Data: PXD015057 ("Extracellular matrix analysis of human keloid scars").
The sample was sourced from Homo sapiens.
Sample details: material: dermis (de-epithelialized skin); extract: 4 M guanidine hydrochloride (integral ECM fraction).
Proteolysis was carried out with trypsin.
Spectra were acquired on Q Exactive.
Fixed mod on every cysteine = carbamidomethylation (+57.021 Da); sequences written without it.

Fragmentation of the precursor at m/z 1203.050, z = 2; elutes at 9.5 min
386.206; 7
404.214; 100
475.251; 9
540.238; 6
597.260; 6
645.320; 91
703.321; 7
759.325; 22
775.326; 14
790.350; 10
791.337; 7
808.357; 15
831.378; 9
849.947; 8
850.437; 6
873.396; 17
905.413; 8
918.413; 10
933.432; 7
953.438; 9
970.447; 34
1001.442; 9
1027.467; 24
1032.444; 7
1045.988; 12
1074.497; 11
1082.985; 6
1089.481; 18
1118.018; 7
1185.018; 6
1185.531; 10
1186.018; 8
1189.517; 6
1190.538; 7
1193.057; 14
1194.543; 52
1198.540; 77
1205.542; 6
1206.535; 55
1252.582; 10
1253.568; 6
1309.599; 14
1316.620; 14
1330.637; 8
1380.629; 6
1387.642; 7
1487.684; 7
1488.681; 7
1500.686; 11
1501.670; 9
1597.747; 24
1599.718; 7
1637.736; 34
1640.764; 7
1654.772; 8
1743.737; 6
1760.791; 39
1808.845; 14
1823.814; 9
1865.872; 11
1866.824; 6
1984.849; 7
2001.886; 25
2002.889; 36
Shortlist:
1. GP(+15.99)SGPQGPGGPP(+15.99)GP(+15.99)KGNSGEP(+15.99)GAP(+15.99)GSK (likely, 70%)
2. anything else (unlikely, 30%)
Measured neutral mass: 2404.085 Da
Ion assignments:
386.206; 7 (y4-H2O)
404.214; 100 (y4)
475.251; 9 (y5)
540.238; 6 (b6)
597.260; 6 (b7)
645.320; 91 (y7)
703.321; 7 (none)
759.325; 22 (none)
775.326; 14 (none)
790.350; 10 (b10-H2O)
791.337; 7 (b10-NH3)
808.357; 15 (b10)
831.378; 9 (y9)
849.947; 8 (none)
850.437; 6 (none)
873.396; 17 (none)
905.413; 8 (b11)
918.413; 10 (y10)
933.432; 7 (y21^2)
953.438; 9 (none)
970.447; 34 (none)
1001.442; 9 (b23^2)
1027.467; 24 (none)
1032.444; 7 (y11)
1045.988; 12 (y23^2)
1074.497; 11 (y24^2)
1082.985; 6 (none)
1089.481; 18 (y12)
1118.018; 7 (y25^2)
1185.018; 6 (none)
1185.531; 10 (none)
1186.018; 8 (none)
1189.517; 6 (none)
1190.538; 7 (none)
1193.057; 14 (none)
1194.543; 52 (parent-NH3^2)
1198.540; 77 (none)
1205.542; 6 (none)
1206.535; 55 (none)
1252.582; 10 (none)
1253.568; 6 (none)
1309.599; 14 (none)
1316.620; 14 (b15)
1330.637; 8 (y14)
1380.629; 6 (none)
1387.642; 7 (y15)
1487.684; 7 (b17)
1488.681; 7 (b17 isotope)
1500.686; 11 (y16)
1501.670; 9 (none)
1597.747; 24 (y17)
1599.718; 7 (none)
1637.736; 34 (y18-NH3)
1640.764; 7 (none)
1654.772; 8 (y18)
1743.737; 6 (b20-NH3)
1760.791; 39 (b20)
1808.845; 14 (y20)
1823.814; 9 (none)
1865.872; 11 (y21)
1866.824; 6 (none)
1984.849; 7 (b23-NH3)
2001.886; 25 (b23)
2002.889; 36 (b23 isotope)